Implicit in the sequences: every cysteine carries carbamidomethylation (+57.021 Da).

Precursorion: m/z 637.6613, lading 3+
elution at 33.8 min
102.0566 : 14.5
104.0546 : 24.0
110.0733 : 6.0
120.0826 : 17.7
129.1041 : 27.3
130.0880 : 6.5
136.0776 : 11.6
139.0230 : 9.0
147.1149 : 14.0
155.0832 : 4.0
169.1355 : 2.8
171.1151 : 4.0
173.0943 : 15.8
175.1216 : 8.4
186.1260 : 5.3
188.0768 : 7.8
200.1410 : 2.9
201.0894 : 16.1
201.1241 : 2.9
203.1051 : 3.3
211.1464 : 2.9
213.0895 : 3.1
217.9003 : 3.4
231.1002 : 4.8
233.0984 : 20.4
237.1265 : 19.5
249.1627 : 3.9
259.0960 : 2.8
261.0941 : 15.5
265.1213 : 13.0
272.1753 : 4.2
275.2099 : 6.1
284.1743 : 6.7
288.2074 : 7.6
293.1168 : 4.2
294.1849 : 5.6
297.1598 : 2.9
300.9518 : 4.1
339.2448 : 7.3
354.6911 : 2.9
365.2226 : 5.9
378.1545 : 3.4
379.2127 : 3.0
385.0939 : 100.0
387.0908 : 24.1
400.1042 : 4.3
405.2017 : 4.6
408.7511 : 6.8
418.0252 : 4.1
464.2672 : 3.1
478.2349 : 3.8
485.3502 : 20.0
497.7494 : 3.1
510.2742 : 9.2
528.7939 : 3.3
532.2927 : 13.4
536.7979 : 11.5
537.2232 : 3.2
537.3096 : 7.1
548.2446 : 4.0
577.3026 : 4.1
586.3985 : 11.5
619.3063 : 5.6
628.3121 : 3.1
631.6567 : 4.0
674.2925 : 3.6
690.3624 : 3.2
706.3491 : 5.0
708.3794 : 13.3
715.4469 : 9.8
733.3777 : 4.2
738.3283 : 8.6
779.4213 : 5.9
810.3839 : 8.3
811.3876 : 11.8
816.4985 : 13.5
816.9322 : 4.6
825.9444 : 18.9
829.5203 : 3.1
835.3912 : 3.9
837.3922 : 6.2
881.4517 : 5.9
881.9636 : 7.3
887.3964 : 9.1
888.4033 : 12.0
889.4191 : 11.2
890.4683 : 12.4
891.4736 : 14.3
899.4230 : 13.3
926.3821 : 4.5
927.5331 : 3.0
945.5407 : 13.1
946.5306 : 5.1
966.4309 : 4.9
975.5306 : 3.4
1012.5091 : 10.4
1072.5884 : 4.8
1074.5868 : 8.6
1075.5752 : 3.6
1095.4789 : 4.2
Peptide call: MEGKYEVEETETPLKK
Probability correct: 99%
Modifications: none | Theoretical neutral mass: 1909.9343 Da | Intensity explained: 38% | Bond coverage: 12 of 15 | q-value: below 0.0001 | Protein match: Formamidopyrimidine-DNA glycosylase (mutM, A0A7Z8CY35) | Order taken from the database: G3-K4, Y5-E6, P13-L14
Assigned peaks: {"y1": 147.1149, "y2": 275.2099, "y4": 485.3502, "y5": 586.3985, "y6": 715.4469, "y7": 816.4985, "y7^2": 408.7511, "y8": 945.5407, "y9": 1074.5868, "y12^2": 733.3777, "y14^2": 825.9444, "y15^2": 890.4683, "b2": 261.0941, "b6": 738.3283, "b7": 837.3922, "b8": 966.4309, "b9": 1095.4789, "b9^2": 548.2446, "y1-18": 129.1041, "y1-17": 130.0880, "y8-18": 927.5331, "y8-18^2": 464.2672, "y9-18^2": 528.7939, "y14-18^2": 816.9322, "y15-18^2": 881.4517, "y15-17^2": 881.9636, "b14-17^2": 810.3839, "a2": 233.0984, "p-18^3": 631.6567, "internal-PLK": 339.2448, "internal-EGKY": 478.2349, "immonium E": 102.0566, "immonium M": 104.0546, "immonium Y": 136.0776}

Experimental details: Recorded for this sample: material: bacterial cells; medium: meat simulation medium; time: exponential growth phase. Protein cleavage by trypsin. The fragmentation method was HCD, and the measurements were made on Q Exactive HF-X.